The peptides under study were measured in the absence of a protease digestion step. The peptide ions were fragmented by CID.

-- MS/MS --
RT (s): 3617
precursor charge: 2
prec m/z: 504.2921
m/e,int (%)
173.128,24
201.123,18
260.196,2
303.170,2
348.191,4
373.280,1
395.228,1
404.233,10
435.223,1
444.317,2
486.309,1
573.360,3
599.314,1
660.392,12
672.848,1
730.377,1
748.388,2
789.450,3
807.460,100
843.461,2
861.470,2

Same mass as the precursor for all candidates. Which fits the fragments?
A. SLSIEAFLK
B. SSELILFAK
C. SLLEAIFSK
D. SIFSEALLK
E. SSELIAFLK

(D)

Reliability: 0.99
Peak labels:
mz,ion
173.128,a2
201.123,b2
260.196,y2
348.191,b3
373.280,y3
395.228,y7-H2O++
404.233,y7++
435.223,b4
444.317,y4
573.360,y5
660.392,y6
730.377,b7-H2O
748.388,b7
789.450,y7-H2O
807.460,y7
843.461,b8-H2O
861.470,b8